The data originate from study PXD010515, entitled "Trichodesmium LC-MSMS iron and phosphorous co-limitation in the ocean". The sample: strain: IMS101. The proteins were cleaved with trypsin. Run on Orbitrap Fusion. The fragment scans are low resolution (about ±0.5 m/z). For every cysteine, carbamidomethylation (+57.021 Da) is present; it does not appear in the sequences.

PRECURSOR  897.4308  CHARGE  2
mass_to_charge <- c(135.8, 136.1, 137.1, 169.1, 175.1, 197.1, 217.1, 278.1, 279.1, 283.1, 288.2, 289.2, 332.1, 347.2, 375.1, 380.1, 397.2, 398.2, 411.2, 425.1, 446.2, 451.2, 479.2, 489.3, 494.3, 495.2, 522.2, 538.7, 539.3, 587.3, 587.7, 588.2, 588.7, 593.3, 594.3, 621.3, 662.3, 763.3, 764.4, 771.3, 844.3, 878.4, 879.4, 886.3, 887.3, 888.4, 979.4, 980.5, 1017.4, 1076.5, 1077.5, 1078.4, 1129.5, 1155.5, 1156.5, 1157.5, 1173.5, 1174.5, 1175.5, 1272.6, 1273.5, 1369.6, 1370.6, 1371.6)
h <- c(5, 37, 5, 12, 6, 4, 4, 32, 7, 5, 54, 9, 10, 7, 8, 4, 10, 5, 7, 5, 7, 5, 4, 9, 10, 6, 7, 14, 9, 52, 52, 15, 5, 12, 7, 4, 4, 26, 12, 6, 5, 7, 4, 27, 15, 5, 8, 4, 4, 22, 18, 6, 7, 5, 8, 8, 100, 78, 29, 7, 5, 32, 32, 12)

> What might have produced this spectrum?
GGYFPVPPTDTMQDLR (prob. 0.99)

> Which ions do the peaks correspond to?
immonium Y = 136.1, y1 = 175.1, b3 = 278.1, y2 = 288.2, a4 = 397.2, b4 = 425.1, a5 = 494.3, b5 = 522.2, y9(2+) = 538.7, y10(2+) = 587.7, a6 = 593.3, b6 = 621.3, y5 = 662.3, y6 = 763.3, y6 iso1 = 764.4, y7 = 878.4, y7 iso1 = 879.4, y8 = 979.4, y8 iso1 = 980.5, y9 = 1076.5, y9 iso1 = 1077.5, y10-H2O = 1155.5, y10-NH3 = 1156.5, y10 = 1173.5, y10 iso1 = 1174.5, y11 = 1272.6, y11 iso1 = 1273.5, y12 = 1369.6, y12 iso1 = 1370.6

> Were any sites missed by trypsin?
It has none.